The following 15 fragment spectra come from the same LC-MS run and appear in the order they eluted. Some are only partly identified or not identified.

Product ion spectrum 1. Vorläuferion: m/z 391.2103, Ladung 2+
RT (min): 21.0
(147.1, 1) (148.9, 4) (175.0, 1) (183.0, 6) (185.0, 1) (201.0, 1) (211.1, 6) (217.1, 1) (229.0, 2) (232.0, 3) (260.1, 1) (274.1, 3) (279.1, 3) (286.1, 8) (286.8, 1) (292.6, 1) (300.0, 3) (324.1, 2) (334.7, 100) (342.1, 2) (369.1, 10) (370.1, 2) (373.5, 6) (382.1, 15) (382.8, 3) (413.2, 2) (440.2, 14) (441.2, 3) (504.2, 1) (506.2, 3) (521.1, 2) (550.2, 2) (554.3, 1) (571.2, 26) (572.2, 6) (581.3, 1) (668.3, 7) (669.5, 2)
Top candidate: LPMAHGR (99%)
PTMs: none
Theoretical neutral mass: 780.4065 Da
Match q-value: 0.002
Protein: Putative acetyltransferase (HNR31_001058, A0A7V9Z5E4)
Residues: 144-150
Measured neutral mass: 780.406 Da
Peaks accounted for:
175.0  y1
183.0  a2
211.1  b2
232.0  y2
286.1  y5^2
324.1  b3-H2O
334.7  y6^2
342.1  b3
369.1  y3
370.1  y3 M+1
382.1  p-H2O^2
413.2  b4
440.2  y4
441.2  y4 M+1
550.2  b5
571.2  y5
572.2  y5 M+1
668.3  y6

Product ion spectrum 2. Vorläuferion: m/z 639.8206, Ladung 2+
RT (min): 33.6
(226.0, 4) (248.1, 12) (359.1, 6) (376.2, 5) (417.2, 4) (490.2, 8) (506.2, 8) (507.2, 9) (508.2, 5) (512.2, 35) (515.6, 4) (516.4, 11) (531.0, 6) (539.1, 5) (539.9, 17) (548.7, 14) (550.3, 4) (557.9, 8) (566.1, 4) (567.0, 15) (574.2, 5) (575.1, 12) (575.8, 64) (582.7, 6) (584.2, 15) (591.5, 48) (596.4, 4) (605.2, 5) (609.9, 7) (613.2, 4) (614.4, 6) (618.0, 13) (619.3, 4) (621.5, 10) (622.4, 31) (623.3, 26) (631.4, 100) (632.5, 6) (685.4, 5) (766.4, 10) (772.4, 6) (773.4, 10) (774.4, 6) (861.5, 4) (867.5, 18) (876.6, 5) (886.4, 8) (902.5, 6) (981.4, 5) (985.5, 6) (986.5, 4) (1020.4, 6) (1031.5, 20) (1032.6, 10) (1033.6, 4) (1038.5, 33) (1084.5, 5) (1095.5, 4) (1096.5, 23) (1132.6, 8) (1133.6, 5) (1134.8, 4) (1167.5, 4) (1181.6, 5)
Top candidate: PPVVNHEEETK (99%)
PTMs: none
Theoretical neutral mass: 1277.6252 Da
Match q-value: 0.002
Protein: Amidohydrolase (HNR31_001580, A0A7W0C050)
Residues: 298-308
Measured neutral mass: 1277.627 Da
Peaks accounted for:
248.1  y2
359.1  y3-H2O
490.2  b5-NH3
506.2  y4
507.2  b5
516.4  b9^2
567.0  b10^2
591.5  y10^2
772.4  y6
773.4  b7
774.4  b7 M+1
886.4  y7
902.5  b8
985.5  y8
986.5  y8 M+1
1031.5  b9
1032.6  b9 M+1
1084.5  y9
1132.6  b10
1133.6  b10 M+1
1181.6  y10

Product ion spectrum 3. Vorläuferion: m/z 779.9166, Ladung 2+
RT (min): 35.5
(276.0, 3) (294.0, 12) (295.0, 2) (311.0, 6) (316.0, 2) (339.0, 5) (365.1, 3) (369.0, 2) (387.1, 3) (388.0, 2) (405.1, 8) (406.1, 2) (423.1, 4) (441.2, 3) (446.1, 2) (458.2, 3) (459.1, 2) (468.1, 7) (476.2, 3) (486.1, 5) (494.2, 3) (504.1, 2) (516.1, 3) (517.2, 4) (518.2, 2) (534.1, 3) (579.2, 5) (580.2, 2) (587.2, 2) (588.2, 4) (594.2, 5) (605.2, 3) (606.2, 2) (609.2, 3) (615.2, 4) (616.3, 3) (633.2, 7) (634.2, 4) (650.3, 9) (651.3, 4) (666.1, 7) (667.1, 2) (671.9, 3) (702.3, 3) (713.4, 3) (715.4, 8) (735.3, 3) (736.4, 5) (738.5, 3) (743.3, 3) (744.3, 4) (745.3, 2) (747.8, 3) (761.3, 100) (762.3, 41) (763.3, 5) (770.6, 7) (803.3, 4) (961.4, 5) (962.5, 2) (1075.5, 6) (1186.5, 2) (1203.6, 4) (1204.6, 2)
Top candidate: VVGVQNGTTGQAAVEK picked at isotope +1 (90%)
PTMs: none
Theoretical neutral mass: 1556.8158 Da
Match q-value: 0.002
Protein: Polar amino acid transport system substrate-binding protein (HNR31_001174, A0A7W0BZS0)
Residues: 144-159
Measured neutral mass: 1557.819 Da (M+1 peak)
Peaks accounted for:
276.0  y2
446.1  y4
517.2  y5
579.2  b6-H2O
702.3  y7
803.3  y8
961.4  y10
962.5  y10 M+1
1075.5  y11
1186.5  y12-NH3
1203.6  y12
1204.6  y12 M+1

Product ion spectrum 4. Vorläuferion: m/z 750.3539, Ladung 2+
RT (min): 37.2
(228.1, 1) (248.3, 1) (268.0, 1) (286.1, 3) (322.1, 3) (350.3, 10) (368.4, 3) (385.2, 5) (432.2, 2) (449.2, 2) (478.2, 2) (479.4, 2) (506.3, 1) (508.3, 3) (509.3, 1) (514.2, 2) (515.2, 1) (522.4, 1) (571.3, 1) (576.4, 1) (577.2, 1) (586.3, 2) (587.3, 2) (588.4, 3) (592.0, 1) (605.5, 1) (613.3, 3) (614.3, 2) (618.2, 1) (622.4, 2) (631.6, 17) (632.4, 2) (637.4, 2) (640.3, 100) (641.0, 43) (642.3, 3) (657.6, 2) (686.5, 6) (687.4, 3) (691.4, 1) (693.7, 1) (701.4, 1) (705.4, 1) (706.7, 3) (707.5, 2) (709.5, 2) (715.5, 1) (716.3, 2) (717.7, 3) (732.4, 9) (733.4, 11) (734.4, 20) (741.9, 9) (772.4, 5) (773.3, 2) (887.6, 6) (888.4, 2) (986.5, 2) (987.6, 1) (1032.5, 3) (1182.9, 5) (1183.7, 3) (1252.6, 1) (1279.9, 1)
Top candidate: GYPPVVN(deam)HEEETK (95%)
PTMs: deamidation on N7
Theoretical neutral mass: 1498.6940 Da
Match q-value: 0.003
Protein: Amidohydrolase (HNR31_001580, A0A7W0C050)
Residues: 296-308
Measured neutral mass: 1498.693 Da
Peaks accounted for:
613.3  b6
614.3  b6 M+1
631.6  y11-H2O^2
640.3  y11^2
772.4  y6
773.3  y6 M+1
887.6  y7
888.4  y7 M+1
1182.9  y10
1183.7  y10 M+1

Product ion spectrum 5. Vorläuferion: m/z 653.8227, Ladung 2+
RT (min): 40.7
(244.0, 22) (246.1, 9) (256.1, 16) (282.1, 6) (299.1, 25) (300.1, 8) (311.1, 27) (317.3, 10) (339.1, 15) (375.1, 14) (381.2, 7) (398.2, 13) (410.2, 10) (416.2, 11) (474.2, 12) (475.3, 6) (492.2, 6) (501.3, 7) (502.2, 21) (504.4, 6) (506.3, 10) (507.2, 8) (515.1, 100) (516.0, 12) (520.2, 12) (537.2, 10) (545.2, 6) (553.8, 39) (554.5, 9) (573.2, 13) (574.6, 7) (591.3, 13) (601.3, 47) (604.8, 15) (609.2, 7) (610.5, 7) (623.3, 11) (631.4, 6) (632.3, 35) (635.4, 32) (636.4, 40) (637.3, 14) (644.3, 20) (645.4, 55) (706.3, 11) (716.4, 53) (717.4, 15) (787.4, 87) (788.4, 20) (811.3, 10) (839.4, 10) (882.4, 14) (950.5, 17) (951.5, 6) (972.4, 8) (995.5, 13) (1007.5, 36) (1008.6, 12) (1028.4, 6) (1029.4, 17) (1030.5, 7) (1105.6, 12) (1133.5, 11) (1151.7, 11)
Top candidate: EAVGYAN(deam)GQVAAR (99%)
PTMs: deamidation on N7
Theoretical neutral mass: 1305.6313 Da
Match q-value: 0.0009
Protein: Rv2525c-like glycoside hydrolase-like domain-containing protein (HNR31_000955, A0A7V9Z5A9)
Residues: 70-82
Measured neutral mass: 1305.631 Da
Peaks accounted for:
246.1  y2
282.1  b3-H2O
317.3  y3
339.1  b4-H2O
398.2  y4-H2O
416.2  y4
492.2  a5
502.2  b5-H2O
504.4  y10^2
520.2  b5
553.8  y11^2
573.2  b6-H2O
591.3  b6
601.3  y6
706.3  b7
716.4  y7
717.4  y7 M+1
787.4  y8
788.4  y8 M+1
950.5  y9
951.5  y9 M+1
972.4  b10-H2O
1007.5  y10
1008.6  y10 M+1

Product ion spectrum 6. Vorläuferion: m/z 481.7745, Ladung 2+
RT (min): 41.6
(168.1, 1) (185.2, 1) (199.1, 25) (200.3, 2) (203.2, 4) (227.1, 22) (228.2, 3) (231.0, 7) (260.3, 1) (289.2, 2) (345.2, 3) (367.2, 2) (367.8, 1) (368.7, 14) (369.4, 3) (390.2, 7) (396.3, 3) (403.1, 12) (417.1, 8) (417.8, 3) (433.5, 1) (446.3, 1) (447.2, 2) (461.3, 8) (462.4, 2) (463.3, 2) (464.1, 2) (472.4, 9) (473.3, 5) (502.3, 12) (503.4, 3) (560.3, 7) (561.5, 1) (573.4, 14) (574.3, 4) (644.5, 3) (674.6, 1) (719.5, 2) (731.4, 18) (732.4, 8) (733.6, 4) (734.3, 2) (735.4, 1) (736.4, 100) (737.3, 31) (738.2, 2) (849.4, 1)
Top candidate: IIYAVNNR (99%)
PTMs: none
Theoretical neutral mass: 961.5345 Da
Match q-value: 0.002
Protein: Peptide/nickel transport system substrate-binding protein (HNR31_003217, A0A7W0C114)
Residues: 562-569
Measured neutral mass: 961.534 Da
Peaks accounted for:
199.1  a2
227.1  b2
368.7  y6^2
390.2  b3
403.1  y3
461.3  b4
462.4  b4 M+1
502.3  y4
503.4  y4 M+1
560.3  b5
561.5  b5 M+1
573.4  y5
574.3  y5 M+1
736.4  y6
737.3  y6 M+1

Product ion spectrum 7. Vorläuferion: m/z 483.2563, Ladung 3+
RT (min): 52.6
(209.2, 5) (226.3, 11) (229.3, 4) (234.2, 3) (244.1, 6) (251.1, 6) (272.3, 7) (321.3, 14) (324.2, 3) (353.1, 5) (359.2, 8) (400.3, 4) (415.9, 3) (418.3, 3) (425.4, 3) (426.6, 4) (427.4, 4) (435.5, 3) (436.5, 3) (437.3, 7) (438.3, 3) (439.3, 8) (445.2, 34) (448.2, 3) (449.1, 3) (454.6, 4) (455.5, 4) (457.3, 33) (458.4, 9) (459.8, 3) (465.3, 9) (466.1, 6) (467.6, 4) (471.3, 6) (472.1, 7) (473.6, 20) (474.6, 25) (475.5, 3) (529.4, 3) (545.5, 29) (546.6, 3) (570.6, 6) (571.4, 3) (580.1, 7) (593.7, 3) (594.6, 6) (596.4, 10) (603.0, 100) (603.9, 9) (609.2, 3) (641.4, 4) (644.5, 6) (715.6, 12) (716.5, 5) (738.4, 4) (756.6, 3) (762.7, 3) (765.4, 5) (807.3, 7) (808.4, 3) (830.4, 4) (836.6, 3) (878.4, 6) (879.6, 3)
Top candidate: DKN(deam)GYLDALGKPR (98%)
PTMs: deamidation on N3
Theoretical neutral mass: 1446.7467 Da
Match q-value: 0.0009
Protein: Flotillin (HNR31_003644, A0A7V9ZA20)
Residues: 190-202
Measured neutral mass: 1446.747 Da
Peaks accounted for:
226.3  b2-H2O
244.1  b2
272.3  y2
321.3  y6^2
359.2  b3
400.3  y3
445.2  y12^3
457.3  y4
458.4  y4 M+1
545.5  y10^2
603.0  y11^2
641.4  y6
756.6  y7
807.3  b7
808.4  b7 M+1
878.4  b8

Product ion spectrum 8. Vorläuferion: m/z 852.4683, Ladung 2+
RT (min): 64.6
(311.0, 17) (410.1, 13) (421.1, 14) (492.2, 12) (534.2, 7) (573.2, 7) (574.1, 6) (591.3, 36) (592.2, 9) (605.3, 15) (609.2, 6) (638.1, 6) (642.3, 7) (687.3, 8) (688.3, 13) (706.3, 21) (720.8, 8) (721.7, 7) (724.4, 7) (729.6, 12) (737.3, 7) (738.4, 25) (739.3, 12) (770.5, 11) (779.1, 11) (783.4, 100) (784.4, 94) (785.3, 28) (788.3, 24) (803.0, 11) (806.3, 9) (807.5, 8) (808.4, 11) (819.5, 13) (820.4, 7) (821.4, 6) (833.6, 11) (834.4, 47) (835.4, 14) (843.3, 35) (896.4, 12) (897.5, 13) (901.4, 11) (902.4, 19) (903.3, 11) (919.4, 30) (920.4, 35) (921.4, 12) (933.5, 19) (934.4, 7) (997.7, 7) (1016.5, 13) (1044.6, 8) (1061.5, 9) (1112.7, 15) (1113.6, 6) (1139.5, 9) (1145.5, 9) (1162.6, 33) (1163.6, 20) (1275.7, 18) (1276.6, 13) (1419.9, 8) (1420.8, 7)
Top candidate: NITVLTQNIDGLHHK picked at isotope +1 (99%)
PTMs: none
Theoretical neutral mass: 1701.9162 Da
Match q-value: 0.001
Protein: NAD-dependent protein deacetylase (cobB, A0A7V9Z8T8)
Residues: 97-111
Measured neutral mass: 1702.922 Da (M+1 peak)
Peaks accounted for:
311.0  b3-H2O
410.1  b4-H2O or y7^2
421.1  y3
534.2  y4
591.3  y5
592.2  y5 M+1
642.3  b6
688.3  y6-H2O or y12^2
706.3  y6
738.4  y13^2
770.5  b7
779.1  b14^2
819.5  y7
820.4  y7 M+1
843.3  p-H2O^2
933.5  y8
934.4  y8 M+1
997.7  b9
1044.6  y9-NH3
1061.5  y9
1112.7  b10
1113.6  b10 M+1
1145.5  y10-NH3
1162.6  y10
1163.6  y10 M+1
1275.7  y11
1276.6  y11 M+1
1419.9  b13
1420.8  b13 M+1

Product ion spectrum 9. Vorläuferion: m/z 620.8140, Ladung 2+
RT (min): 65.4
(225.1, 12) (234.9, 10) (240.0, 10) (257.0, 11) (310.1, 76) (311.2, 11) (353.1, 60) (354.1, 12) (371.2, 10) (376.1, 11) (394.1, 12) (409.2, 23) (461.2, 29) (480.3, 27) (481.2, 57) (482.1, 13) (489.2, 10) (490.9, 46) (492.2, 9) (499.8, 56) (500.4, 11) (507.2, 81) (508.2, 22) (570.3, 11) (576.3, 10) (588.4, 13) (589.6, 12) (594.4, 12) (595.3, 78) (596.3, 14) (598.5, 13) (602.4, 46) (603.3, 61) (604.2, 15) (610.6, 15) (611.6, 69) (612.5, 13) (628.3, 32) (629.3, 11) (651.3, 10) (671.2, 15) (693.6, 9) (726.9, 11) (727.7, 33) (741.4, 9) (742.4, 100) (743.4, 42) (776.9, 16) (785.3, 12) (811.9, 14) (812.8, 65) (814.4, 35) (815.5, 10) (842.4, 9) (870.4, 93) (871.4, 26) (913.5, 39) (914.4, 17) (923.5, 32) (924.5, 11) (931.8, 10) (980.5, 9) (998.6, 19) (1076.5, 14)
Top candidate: ELQQFN(deam)AVYK (99%)
PTMs: deamidation on N6
Theoretical neutral mass: 1239.6136 Da
Protein: Glycerophosphoryl diester phosphodiesterase (HNR31_000144, A0A7V9Z3I4)
Residues: 70-79
Measured neutral mass: 1239.613 Da
Peaks accounted for:
225.1  b2-H2O
310.1  y2
353.1  b3-H2O
371.2  b3
409.2  y3
480.3  y4
481.2  b4-H2O
499.8  y8^2
595.3  y5
596.3  y5 M+1
611.6  p-H2O^2
628.3  b5-H2O
742.4  y6
743.4  y6 M+1
814.4  b7-H2O
815.5  b7-H2O M+1
870.4  y7
871.4  y7 M+1
913.5  b8-H2O
998.6  y8
1076.5  b9-H2O

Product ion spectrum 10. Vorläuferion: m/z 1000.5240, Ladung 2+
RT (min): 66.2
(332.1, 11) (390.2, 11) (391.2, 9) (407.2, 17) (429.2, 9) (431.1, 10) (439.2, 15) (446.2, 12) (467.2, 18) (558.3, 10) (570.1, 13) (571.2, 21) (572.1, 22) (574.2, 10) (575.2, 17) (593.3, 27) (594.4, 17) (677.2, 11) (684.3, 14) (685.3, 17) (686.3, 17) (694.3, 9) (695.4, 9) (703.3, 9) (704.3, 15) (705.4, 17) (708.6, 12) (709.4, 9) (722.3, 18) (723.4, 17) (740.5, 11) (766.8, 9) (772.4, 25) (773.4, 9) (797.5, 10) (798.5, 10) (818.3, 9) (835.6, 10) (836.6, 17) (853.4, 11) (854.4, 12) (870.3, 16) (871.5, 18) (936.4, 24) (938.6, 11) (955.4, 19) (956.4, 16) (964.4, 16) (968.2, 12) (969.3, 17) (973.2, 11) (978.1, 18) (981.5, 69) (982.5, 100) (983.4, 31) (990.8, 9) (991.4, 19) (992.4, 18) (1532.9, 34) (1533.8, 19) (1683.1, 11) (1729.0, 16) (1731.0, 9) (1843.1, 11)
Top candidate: RNPVPPFTTSSLQQEAAR picked at isotope +1 (80%)
Measured neutral mass: 1999.033 Da (M+1 peak)
Peaks accounted for:
429.2  y4-NH3
439.2  a4
446.2  y4
467.2  b4
574.2  y5
684.3  y6-H2O
685.3  y6-NH3
766.8  y14^2
798.5  y7-NH3
982.5  a9
1532.9  y14
1533.8  y14 M+1
1729.0  y16
1843.1  y17

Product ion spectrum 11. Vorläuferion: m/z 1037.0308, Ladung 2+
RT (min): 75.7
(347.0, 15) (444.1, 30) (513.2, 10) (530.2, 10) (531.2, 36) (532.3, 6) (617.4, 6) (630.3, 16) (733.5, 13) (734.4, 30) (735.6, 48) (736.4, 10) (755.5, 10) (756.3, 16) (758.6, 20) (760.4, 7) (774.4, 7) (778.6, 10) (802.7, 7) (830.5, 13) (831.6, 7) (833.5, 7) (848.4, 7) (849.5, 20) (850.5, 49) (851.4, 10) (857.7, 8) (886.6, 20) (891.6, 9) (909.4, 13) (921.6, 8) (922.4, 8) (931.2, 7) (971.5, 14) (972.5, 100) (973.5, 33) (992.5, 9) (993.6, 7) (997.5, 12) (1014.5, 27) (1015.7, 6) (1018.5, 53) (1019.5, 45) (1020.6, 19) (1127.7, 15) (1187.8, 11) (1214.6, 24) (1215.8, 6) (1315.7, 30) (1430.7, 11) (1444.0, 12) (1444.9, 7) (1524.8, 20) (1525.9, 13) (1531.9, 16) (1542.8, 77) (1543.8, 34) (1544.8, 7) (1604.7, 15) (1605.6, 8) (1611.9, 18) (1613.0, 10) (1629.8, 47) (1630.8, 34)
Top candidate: VLDTLTDTSLQQQVSPN(deam)GR (95%)
PTMs: deamidation on N17
Theoretical neutral mass: 2072.0386 Da
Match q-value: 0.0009
Protein: Putative damage-inducible protein DinB (HNR31_002236, A0A7V9Z7G4)
Residues: 22-40
Measured neutral mass: 2072.047 Da
Peaks accounted for:
347.0  y3
444.1  y4
513.2  y5-H2O
531.2  y5
532.3  y5 M+1
630.3  y6
886.6  y8
931.2  y17^2
997.5  y9-NH3
1014.5  y9
1127.7  y10
1214.6  y11
1215.8  y11 M+1
1315.7  y12 or b12
1430.7  y13
1524.8  b14-H2O
1525.9  b14-H2O M+1
1531.9  y14
1542.8  b14
1543.8  b14 M+1
1629.8  b15
1630.8  b15 M+1

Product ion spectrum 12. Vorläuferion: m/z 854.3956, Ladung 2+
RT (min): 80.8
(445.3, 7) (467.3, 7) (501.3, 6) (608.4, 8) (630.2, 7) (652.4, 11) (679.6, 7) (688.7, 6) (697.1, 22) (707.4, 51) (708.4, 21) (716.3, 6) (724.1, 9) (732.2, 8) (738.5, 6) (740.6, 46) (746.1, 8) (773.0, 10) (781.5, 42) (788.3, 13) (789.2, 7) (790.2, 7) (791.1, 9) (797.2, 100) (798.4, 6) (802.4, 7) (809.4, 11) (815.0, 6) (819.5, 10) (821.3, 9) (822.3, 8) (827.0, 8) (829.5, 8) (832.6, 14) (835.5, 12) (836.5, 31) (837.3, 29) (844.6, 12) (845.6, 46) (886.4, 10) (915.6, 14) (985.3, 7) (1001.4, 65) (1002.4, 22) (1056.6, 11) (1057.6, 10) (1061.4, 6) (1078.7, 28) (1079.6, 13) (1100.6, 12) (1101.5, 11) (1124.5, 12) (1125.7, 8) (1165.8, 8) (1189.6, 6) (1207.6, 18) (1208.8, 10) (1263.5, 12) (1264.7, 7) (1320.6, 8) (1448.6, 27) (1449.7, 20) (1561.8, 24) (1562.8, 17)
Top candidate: DLSNAEYADVYGQLK + a sodium ion in place of a proton (+21.982 Da) (site open) (90%)
Protein: Putative phosphoesterase HNR31_001748 (HNR31_001748, A0A7V9Z6H1)
Residues: 121-135
Measured neutral mass: 1706.777 Da
Peaks accounted for:
445.3  y4
501.3  b5
608.4  y5
630.2  b6
697.1  y12^2
707.4  y6
708.4  y6 M+1
740.6  y13^2
797.2  y14^2
844.6  y7
845.6  p-H2O^2
915.6  y8
1001.4  b9
1002.4  b9 M+1
1078.7  y9
1079.6  y9 M+1
1100.6  b10
1189.6  y10-H2O
1207.6  y10
1208.8  y10 M+1
1263.5  b11
1264.7  b11 M+1
1320.6  b12
1448.6  b13
1449.7  b13 M+1
1561.8  b14
1562.8  b14 M+1

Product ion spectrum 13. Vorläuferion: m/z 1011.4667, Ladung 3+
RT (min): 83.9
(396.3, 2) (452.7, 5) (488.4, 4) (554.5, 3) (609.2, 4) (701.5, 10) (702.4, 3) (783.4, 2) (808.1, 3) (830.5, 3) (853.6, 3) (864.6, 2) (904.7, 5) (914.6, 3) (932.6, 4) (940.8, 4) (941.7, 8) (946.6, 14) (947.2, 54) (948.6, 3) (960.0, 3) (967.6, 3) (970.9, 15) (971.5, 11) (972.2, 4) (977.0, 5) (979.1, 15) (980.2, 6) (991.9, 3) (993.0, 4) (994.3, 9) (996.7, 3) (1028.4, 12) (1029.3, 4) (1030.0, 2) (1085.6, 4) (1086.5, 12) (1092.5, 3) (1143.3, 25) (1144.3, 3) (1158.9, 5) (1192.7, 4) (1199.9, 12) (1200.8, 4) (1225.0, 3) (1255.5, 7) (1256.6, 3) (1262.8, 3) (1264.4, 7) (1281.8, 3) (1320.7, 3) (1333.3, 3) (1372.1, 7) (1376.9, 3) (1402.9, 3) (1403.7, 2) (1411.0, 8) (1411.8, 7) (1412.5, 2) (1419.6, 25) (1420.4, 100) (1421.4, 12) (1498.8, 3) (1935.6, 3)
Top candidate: GHPTLELNDN(deam)GGYFDLAPTDLGENC(cam)RR (80%)
Measured neutral mass: 3031.378 Da
Peaks accounted for:
396.3  y6^2
452.7  y7^2
701.5  y12^2
947.2  y25^3
970.9  y17^2
1028.4  y18^2
1086.5  y19^2
1092.5  b10
1143.3  y20^2
1199.9  y21^2
1264.4  y22^2
1320.7  y23^2
1419.6  y25^2

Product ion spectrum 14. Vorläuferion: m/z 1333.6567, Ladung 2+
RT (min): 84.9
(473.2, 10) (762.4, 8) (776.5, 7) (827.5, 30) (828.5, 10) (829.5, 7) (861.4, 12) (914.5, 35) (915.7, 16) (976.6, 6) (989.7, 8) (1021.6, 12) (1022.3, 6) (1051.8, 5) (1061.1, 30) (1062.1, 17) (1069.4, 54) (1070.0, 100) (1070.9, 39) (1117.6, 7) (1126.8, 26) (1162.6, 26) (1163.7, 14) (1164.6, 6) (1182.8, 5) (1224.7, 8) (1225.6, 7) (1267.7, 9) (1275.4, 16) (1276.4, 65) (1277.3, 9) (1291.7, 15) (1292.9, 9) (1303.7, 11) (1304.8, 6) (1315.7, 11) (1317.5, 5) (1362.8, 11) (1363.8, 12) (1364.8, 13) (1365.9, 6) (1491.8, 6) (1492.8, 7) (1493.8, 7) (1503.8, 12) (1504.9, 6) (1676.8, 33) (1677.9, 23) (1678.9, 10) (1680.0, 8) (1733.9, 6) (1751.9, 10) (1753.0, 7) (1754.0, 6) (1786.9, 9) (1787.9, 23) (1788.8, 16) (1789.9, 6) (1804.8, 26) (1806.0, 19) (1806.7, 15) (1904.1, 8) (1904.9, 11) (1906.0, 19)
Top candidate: DWLLPHVQGQEAETFSPQEAVQR picked at isotope +1 (99%)
PTMs: none
Theoretical neutral mass: 2664.2932 Da
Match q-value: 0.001
Protein: Spore germination protein (HNR31_002846, A0A7W0BYT2)
Residues: 368-390
Measured neutral mass: 2665.299 Da (M+1 peak)
Peaks accounted for:
473.2  y4
762.4  b6
827.5  y7
828.5  y7 M+1
861.4  b7
914.5  y8
915.7  y8 M+1
989.7  b8
1069.4  y19^2
1162.6  y10
1163.7  y10 M+1
1182.8  y21^2
1291.7  y11
1292.9  y11 M+1
1303.7  b11
1304.8  b11 M+1
1362.8  y12
1491.8  y13
1503.8  b13
1504.9  b13 M+1
1676.8  y15
1677.9  y15 M+1
1733.9  b15-H2O
1751.9  b15
1753.0  b15 M+1
1786.9  y16-H2O
1787.9  y16-NH3
1788.8  y16-NH3 M+1
1804.8  y16
1806.0  y16 M+1
1904.1  y17
1904.9  y17 M+1

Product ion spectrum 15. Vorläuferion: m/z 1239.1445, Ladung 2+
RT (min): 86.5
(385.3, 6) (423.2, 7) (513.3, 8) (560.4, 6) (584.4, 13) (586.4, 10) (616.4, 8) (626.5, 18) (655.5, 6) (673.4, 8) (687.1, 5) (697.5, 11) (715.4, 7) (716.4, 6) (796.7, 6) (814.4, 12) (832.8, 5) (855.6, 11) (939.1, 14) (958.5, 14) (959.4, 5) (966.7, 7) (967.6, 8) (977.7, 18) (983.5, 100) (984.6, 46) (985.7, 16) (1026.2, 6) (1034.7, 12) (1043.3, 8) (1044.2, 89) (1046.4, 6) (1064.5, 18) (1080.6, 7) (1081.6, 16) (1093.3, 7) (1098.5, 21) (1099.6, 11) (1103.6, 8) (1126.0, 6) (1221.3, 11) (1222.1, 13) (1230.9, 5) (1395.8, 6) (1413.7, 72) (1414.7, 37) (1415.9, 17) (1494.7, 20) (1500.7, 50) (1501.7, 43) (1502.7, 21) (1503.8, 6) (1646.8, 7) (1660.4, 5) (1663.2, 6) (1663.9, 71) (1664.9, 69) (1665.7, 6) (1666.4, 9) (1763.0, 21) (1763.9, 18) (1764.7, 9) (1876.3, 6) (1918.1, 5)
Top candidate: EYVPLLVYSPSMN(deam)GGNELPIRK (95%)
PTMs: deamidation on N13
Theoretical neutral mass: 2476.2672 Da
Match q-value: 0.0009
Protein: Phosphopentomutase (deoB, A0A7W0BYD9)
Residues: 343-364
Measured neutral mass: 2476.274 Da
Peaks accounted for:
513.3  y4
584.4  b5-H2O
626.5  y5
697.5  b6-H2O
715.4  b6
814.4  b7
977.7  b8
983.5  y9
984.6  y9 M+1
1034.7  y19-H2O^2
1046.4  b9-H2O
1064.5  b9
1080.6  y10-H2O
1081.6  y10-NH3
1093.3  y20^2
1098.5  y10
1099.6  y10 M+1
1395.8  y13-H2O
1413.7  y13
1414.7  y13 M+1
1494.7  b13
1500.7  y14
1501.7  y14 M+1
1646.8  y15-NH3
1663.9  y15
1664.9  y15 M+1
1763.0  y16
1763.9  y16 M+1

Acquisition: The sample under study is from Thermaerobacillus caldiproteolyticus. Conditions of this sample: strain: 1A02591; material: culture supernatant (secretome); medium: casein medium (0.3% casein, 0.2% yeast extract, artificial seawater, pH 7.5); time: 12 h growth at 55°C; extract: TCA/acetone precipitated proteins, trypsin digest; genome: JAEILW000000000. Digestion protease: trypsin. The instrument in this experiment was LTQ Orbitrap Elite; ions were fragmented by CID. Low-resolution MS/MS; allow 0.5 m/z on fragment masses.